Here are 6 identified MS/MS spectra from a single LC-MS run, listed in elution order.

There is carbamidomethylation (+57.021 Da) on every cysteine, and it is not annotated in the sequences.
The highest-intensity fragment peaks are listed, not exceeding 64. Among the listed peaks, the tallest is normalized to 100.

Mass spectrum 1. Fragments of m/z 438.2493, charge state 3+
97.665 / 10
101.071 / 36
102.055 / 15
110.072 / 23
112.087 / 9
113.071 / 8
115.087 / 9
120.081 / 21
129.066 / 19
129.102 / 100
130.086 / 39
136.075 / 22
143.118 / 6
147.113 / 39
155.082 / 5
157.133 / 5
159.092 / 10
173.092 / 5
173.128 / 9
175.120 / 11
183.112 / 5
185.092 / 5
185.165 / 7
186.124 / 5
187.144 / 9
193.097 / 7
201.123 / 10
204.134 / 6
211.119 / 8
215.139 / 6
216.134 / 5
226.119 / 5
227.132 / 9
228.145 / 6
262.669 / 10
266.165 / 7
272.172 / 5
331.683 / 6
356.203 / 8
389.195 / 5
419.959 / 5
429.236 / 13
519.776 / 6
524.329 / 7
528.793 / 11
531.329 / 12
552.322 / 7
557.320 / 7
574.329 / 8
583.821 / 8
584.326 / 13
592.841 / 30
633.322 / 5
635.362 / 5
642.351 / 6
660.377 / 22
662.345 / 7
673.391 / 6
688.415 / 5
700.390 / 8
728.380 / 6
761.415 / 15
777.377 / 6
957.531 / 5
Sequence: GAARPVTELRDK [0.99]
Mods: none
Residues the ladder does not order: G1-A2, L9-D11
Peak labels:
  101.071 a2
  102.055 E immonium
  112.087 R-NH3 immonium
  129.066 b2
  129.102 y1-H2O
  130.086 y1-NH3
  147.113 y1
  227.132 b5++
  266.165 y4++
  356.203 b4
  524.329 a6
  531.329 y4
  552.322 b6
  557.320 y9++
  583.821 b11++
  584.326 y10-NH3++
  592.841 y10++
  635.362 b7-H2O
  642.351 y5-H2O
  660.377 y5
  761.415 y6
  957.531 y8

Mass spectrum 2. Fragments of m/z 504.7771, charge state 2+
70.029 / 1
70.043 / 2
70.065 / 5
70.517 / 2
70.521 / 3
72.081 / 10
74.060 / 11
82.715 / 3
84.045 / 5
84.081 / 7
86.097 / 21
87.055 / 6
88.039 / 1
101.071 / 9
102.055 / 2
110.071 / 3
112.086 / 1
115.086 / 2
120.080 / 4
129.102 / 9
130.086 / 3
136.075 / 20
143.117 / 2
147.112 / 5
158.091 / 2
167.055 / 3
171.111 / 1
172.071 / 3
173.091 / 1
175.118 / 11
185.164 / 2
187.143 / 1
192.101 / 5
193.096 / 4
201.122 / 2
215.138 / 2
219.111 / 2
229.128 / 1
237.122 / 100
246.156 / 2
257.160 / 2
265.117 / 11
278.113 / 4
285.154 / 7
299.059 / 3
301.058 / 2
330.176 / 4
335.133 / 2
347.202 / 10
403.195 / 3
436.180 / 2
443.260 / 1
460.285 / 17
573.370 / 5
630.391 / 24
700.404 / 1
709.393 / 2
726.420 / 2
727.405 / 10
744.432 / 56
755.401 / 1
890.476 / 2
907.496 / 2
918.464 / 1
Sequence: TYNGLITAR [0.99]
Mods: none
Residues the ladder does not order: none
Peak labels:
  74.060 a1
  86.097 L/I immonium
  87.055 N immonium
  112.086 R-NH3 immonium
  136.075 Y immonium
  143.117 internal GL-CO
  158.091 y1-NH3
  171.111 internal GL
  172.071 internal NG
  173.091 internal TA
  175.118 y1
  187.143 internal IT-CO
  215.138 internal IT
  229.128 y2-NH3
  237.122 a2
  246.156 y2
  265.117 b2
  278.113 internal YN
  285.154 internal NGL
  330.176 y3-NH3
  335.133 internal YNG
  347.202 y3
  436.180 b4
  443.260 y4-NH3
  460.285 y4
  573.370 y5
  630.391 y6
  726.420 y7-H2O
  727.405 y7-NH3
  744.432 y7
  890.476 y8-NH3
  907.496 y8

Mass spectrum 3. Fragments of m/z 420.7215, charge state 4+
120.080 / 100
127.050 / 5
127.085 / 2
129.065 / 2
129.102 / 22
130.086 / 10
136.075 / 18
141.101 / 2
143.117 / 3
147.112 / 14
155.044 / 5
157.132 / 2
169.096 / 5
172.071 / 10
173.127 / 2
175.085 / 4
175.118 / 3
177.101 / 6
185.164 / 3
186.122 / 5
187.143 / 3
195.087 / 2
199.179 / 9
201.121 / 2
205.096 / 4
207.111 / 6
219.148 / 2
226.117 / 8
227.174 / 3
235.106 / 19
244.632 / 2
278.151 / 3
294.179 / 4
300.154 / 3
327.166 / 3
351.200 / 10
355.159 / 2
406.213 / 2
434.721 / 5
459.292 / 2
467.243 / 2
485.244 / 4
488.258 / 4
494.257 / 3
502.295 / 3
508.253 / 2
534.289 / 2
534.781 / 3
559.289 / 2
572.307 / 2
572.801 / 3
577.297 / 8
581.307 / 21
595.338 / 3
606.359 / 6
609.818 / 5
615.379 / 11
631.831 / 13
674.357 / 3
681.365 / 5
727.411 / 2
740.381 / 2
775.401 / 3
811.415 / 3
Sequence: FGNVTPRVSYAHGFK [0.99]
Mods: none
Residues the ladder does not order: F1-G2, P6-Y10
Peak labels:
  120.080 F immonium
  129.102 y1-H2O
  130.086 y1-NH3
  136.075 Y immonium
  147.112 y1
  172.071 internal GN
  173.127 internal VT-CO
  177.101 a2
  195.087 internal HG
  201.121 internal VT
  205.096 b2
  207.111 internal YA-CO
  235.106 internal YA
  244.632 y4++
  294.179 y2
  351.200 y3
  488.258 y4
  559.289 y5
  572.307 y10-H2O++
  581.307 y10++
  631.831 y11++
  674.357 internal PRVSYA
  681.365 y12++

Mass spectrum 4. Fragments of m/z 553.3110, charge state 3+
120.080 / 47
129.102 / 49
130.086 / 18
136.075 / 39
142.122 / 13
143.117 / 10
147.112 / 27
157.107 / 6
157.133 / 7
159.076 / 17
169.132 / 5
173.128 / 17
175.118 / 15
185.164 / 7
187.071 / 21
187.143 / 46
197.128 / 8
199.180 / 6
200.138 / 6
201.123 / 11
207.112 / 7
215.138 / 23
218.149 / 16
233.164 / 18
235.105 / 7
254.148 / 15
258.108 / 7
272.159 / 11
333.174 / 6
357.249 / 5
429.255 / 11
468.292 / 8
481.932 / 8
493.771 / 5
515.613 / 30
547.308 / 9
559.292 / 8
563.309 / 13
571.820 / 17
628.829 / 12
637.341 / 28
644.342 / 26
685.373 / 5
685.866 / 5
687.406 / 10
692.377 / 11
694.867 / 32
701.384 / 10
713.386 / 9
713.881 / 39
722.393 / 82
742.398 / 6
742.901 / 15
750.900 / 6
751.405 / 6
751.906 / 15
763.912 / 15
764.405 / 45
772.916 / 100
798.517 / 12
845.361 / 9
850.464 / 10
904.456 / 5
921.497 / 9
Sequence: ITGLMGVERVERAAR [0.99]
Mods: none
Residues the ladder does not order: G6-V7, R9-A14
Peak labels:
  157.107 y1-H2O
  159.076 internal TG
  175.118 y1
  187.143 a2
  197.128 b2-H2O
  215.138 b2
  254.148 b3-H2O
  272.159 b3
  429.255 y7++
  481.932 y13+++
  493.771 y8++
  515.613 y14+++
  547.308 p-H2O+++
  563.309 y10-NH3++
  571.820 y10++
  628.829 y11-NH3++
  637.341 y11++
  685.373 y12-NH3++
  713.386 y13-H2O++
  713.881 y13-NH3++
  722.393 y13++
  742.398 b14++
  763.912 y14-H2O++
  764.405 y14-NH3++
  772.916 y14++

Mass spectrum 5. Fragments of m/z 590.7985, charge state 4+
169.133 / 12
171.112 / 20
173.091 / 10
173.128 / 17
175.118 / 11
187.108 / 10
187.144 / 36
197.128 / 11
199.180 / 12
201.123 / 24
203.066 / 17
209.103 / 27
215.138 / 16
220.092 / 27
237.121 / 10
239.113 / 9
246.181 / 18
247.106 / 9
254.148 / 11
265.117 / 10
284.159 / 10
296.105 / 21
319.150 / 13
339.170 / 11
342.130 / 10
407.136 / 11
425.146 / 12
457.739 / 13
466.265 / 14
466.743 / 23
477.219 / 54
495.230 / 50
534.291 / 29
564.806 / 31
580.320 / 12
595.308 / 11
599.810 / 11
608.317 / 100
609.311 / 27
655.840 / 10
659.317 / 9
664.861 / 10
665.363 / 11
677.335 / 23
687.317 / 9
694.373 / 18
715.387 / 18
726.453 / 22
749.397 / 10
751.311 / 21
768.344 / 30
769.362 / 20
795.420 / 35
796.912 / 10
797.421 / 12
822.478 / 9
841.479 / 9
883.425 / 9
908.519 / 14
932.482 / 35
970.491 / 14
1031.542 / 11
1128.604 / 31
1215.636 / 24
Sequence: HAQGTICYTISPVHTVEGYVK [0.99]
Mods: only the fixed ones
Residues the ladder does not order: H1-A2, Q3-T5, G18-Y19, V20-K21
Peak labels:
  169.133 internal PV-CO
  173.128 internal IS-CO
  187.144 internal TI-CO
  197.128 internal PV
  201.123 internal IS
  209.103 b2
  215.138 internal TI
  237.121 internal YT-CO
  239.113 b5-H2O++
  246.181 y2
  247.106 internal YT-H2O
  265.117 internal YT
  284.159 internal SPV
  319.150 b3-H2O
  407.136 internal CYT-H2O
  425.146 internal CYT
  457.739 y8-H2O++
  466.265 y4
  466.743 y8++
  477.219 b5-H2O
  495.230 b5
  564.806 y10++
  580.320 a6
  595.308 y5
  599.810 y11-NH3++
  608.317 b6
  664.861 y12++
  665.363 y12++ isotope
  694.373 y6
  715.387 y13++
  751.311 b7-NH3
  768.344 b7
  795.420 y7
  796.912 y14++
  797.421 y14++ isotope
  932.482 y8
  1031.542 y9
  1128.604 y10
  1215.636 y11

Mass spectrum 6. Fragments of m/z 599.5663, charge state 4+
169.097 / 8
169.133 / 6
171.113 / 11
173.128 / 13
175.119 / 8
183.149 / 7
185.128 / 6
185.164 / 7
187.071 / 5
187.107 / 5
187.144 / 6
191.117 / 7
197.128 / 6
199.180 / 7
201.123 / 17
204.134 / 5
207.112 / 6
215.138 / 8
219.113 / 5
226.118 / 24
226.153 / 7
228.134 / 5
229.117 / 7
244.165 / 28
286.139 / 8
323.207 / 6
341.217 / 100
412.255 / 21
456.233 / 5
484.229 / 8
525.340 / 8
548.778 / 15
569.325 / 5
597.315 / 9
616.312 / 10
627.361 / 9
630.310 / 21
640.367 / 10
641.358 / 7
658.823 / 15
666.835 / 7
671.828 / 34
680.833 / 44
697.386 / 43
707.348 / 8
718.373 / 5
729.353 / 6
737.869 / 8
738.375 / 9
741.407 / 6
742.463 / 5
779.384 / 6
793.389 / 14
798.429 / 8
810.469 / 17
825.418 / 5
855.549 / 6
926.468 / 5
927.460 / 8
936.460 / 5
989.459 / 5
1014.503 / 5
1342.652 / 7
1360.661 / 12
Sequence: FAQHLLDRDYTPQIGDIAPPK [0.99]
Mods: none
Residues the ladder does not order: F1-A2, Q3-H4, L6-D7, R8-D9, P20-K21
Peak labels:
  169.097 internal AP
  171.113 y3++
  185.128 internal IA
  191.117 a2
  201.123 internal LD-CO
  219.113 b2
  226.118 internal PQ
  226.153 y2-H2O
  229.117 internal LD
  244.165 y2
  286.139 internal IGD
  323.207 y3-H2O
  341.217 y3
  412.255 y4
  456.233 a4
  484.229 b4
  525.340 y5
  548.778 b9++
  597.315 b5
  630.310 b10++
  640.367 y6
  671.828 b11-H2O++
  680.833 b11++
  697.386 y7
  729.353 b12++
  793.389 b13++
  810.469 y8
  825.418 b7
  1342.652 b11-H2O
  1360.661 b11

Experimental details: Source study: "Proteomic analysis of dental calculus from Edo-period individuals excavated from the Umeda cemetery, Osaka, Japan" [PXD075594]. Sample details: organism: Homo sapiens; material: dental calculus (archaeological). The peptides come from proteins digested with trypsin. Mass spectrometer: Q Exactive Plus. Fragmentation method: HCD.